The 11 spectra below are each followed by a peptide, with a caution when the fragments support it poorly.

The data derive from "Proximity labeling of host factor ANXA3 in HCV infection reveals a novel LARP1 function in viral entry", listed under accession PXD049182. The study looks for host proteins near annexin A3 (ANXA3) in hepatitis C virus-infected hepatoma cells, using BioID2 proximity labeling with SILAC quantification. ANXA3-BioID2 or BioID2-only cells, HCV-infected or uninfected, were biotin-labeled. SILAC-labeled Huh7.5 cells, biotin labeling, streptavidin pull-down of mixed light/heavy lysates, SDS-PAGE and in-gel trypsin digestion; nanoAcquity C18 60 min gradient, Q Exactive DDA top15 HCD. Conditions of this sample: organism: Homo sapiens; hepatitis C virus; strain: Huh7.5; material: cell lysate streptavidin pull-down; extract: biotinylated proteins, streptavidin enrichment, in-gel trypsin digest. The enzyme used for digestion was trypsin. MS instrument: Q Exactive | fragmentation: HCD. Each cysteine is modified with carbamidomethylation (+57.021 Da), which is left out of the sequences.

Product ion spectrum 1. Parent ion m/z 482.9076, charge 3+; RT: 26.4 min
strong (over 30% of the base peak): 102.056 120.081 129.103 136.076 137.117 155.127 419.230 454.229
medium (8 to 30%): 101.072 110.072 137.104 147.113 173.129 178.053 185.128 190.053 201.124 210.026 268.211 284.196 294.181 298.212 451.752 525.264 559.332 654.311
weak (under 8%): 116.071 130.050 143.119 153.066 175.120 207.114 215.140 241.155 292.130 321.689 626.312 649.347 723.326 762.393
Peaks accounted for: 155.127 -> y1, 268.211 -> y2, 559.332 -> y4, 454.229 -> b4, 525.264 -> b5, 654.311 -> b6, 137.117 -> y1-18, 723.326 -> b7-18, 626.312 -> a6, 101.072 -> imm(Q), 102.056 -> imm(E), 136.076 -> imm(Y)
Top candidate: SR[Label:13C(6)15N(4)]AEAESM[Oxidation]YQIK[Label:13C(6)15N(2)]
Confidence in the match: 99%

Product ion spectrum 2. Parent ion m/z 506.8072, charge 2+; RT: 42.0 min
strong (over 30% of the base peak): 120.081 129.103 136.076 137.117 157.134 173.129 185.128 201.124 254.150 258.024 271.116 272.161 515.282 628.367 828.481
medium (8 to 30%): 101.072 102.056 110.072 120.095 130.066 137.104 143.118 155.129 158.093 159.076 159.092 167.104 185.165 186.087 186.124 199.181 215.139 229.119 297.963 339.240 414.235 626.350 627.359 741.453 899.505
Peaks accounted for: 414.235 -> y4, 515.282 -> y5, 628.367 -> y6, 741.453 -> y7, 185.128 -> b2, 272.161 -> b3, 828.481 -> b9, 254.150 -> b3-18, 157.134 -> a2
Top candidate: LASILTSAAR[Label:13C(6)15N(4)]
Confidence in the match: 99%

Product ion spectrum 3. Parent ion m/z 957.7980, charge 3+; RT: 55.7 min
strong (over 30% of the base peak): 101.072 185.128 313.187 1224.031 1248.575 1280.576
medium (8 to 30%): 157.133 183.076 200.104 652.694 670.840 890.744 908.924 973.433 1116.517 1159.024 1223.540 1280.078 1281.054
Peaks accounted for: 908.924 -> y14^2, 973.433 -> y15^2, 1159.024 -> y18^2, 1223.540 -> y19^2, 1280.078 -> y20^2, 185.128 -> b2, 313.187 -> b3, 157.133 -> a2, 200.104 -> internal AQ, 101.072 -> imm(Q), 1224.031 -> y19^2+i, 1280.576 -> y20^2+i
Top candidate: IAQLEEELEEEQSNM[Oxidation]ELLNDR[Label:13C(6)15N(4)]FR[Label:13C(6)15N(4)]
Confidence in the match: 90%

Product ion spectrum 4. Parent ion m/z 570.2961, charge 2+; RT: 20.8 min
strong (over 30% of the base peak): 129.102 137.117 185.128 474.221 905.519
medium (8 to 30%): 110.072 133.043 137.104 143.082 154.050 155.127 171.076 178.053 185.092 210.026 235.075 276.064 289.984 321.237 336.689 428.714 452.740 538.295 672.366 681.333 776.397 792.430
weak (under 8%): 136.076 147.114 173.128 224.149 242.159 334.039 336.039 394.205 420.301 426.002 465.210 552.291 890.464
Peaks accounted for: 185.128 -> y1, 321.237 -> y2, 420.301 -> y3, 792.430 -> y6, 905.519 -> y7, 235.075 -> b2, 171.076 -> b2-64, 538.295 -> prec-64^2
Top candidate: SM[Oxidation]IEQDVK[Label:13C(6)15N(2)]R[Label:13C(6)15N(4)]
Confidence in the match: 99%

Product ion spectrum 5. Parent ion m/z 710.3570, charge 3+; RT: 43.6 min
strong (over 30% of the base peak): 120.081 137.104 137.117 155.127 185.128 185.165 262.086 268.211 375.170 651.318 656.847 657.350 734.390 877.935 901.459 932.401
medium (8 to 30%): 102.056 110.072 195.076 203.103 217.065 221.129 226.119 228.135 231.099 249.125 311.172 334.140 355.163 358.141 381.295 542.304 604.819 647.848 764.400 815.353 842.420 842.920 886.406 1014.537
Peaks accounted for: 185.128 -> y1, 651.318 -> y6, 764.400 -> y7, 901.459 -> y8, 1014.537 -> y9, 734.390 -> y13^2, 842.420 -> y15^2, 877.935 -> y16^2, 262.086 -> b2, 375.170 -> b3, 311.172 -> b3-64, 358.141 -> b3-17, 102.056 -> imm(E), 110.072 -> imm(H), 842.920 -> y15^2+i
Top candidate: M[Oxidation]NLASEPQEVLHIGSAHNR[Label:13C(6)15N(4)]
Confidence in the match: 99%

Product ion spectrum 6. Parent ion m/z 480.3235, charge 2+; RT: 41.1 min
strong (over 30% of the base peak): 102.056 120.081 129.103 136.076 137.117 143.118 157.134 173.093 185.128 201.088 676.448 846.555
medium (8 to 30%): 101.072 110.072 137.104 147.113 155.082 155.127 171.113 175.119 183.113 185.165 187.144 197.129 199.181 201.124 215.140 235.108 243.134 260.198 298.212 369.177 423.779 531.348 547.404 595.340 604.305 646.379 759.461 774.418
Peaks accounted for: 185.128 -> y1, 547.404 -> y4, 676.448 -> y5, 846.555 -> y7, 423.779 -> y7^2, 171.113 -> b2, 143.118 -> a2, 102.056 -> imm(E)
Top candidate: IGIEIIK[Label:13C(6)15N(2)]R[Label:13C(6)15N(4)]
Confidence in the match: 99%

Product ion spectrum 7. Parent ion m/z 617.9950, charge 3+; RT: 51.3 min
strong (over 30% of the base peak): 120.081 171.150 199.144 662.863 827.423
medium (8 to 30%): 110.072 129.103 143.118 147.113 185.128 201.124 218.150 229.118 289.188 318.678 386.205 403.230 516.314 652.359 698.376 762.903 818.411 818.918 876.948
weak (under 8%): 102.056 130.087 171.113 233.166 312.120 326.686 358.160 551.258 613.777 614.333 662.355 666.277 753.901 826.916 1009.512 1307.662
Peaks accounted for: 185.128 -> y1, 652.359 -> y5, 326.686 -> y5^2, 614.333 -> y10^2, 662.863 -> y11^2, 698.376 -> y12^2, 762.903 -> y13^2, 827.423 -> y14^2, 876.948 -> y15^2, 199.144 -> b2, 753.901 -> y13-18^2, 818.411 -> y14-18^2, 818.918 -> y14-17^2, 171.150 -> a2, 201.124 -> internal SI, 229.118 -> internal VE, 358.160 -> internal VEE, 102.056 -> imm(E), 120.081 -> imm(F)
Top candidate: VVEEAPSIFLDAETR[Label:13C(6)15N(4)]R[Label:13C(6)15N(4)]
Confidence in the match: 99%

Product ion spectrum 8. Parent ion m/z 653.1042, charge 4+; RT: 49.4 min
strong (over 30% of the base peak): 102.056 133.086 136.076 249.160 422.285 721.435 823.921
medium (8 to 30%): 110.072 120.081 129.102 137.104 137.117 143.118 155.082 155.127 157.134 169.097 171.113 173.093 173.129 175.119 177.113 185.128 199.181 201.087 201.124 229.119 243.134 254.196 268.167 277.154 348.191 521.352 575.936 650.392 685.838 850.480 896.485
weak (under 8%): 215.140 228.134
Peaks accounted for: 155.127 -> y1, 254.196 -> y2, 422.285 -> y4, 521.352 -> y5, 650.392 -> y6, 721.435 -> y7, 850.480 -> y8, 277.154 -> b2, 348.191 -> b3, 823.921 -> b15^2, 137.117 -> y1-18, 249.160 -> a2, 143.118 -> internal AV-28, 169.097 -> internal PA, 171.113 -> internal AV, 173.093 -> internal EA-28, 201.087 -> internal EA, 201.124 -> internal LD-28, 215.140 -> internal IE-28, 229.119 -> internal LD, 243.134 -> internal IE, 268.167 -> internal VPA, 102.056 -> imm(E), 110.072 -> imm(H), 136.076 -> imm(Y)
Top candidate: LYAVHQEGNK[Label:13C(6)15N(2)]NVGLDIEAEVPAVK[Label:13C(6)15N(2)]
Confidence in the match: 90%

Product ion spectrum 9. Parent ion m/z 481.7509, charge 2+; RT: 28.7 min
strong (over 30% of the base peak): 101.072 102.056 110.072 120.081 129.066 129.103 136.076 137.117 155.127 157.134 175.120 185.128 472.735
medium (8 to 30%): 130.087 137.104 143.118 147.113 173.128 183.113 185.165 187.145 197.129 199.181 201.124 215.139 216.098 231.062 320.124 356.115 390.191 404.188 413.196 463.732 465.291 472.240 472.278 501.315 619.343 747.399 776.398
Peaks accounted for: 185.128 -> y1, 472.278 -> y4, 619.343 -> y5, 747.399 -> y6, 216.098 -> b2, 472.735 -> prec-18^2, 101.072 -> imm(Q), 120.081 -> imm(F)
Top candidate: TNQFSVTR[Label:13C(6)15N(4)]
Confidence in the match: 70%

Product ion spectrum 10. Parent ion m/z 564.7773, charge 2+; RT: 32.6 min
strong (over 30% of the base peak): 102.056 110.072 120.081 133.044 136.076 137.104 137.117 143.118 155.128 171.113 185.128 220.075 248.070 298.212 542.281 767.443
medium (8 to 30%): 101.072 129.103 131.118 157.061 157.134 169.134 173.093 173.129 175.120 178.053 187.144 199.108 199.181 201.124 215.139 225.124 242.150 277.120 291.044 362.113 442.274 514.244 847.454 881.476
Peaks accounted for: 155.128 -> y1, 442.274 -> y4, 767.443 -> y7, 881.476 -> y8, 248.070 -> b2, 362.113 -> b3, 137.117 -> y1-18, 133.044 -> a1, 220.075 -> a2
Top candidate: CSNPLDTSVK[Label:13C(6)15N(2)]
Confidence in the match: 60%

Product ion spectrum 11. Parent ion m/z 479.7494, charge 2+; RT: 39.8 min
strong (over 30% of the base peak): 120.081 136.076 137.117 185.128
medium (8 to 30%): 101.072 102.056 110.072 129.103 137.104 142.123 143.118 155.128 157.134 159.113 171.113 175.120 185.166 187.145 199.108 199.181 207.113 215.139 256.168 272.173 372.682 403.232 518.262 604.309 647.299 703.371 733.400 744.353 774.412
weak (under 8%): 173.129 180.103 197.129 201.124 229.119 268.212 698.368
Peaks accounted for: 185.128 -> y1, 256.168 -> y2, 403.232 -> y3, 518.262 -> y4, 647.299 -> y5, 744.353 -> y6, 372.682 -> y6^2, 215.139 -> b2, 197.129 -> b2-18, 187.145 -> a2, 171.113 -> internal TP-28, 199.108 -> internal TP, 102.056 -> imm(E), 120.081 -> imm(F)
Top candidate: LTPEDFAR[Label:13C(6)15N(4)]
Confidence in the match: 99%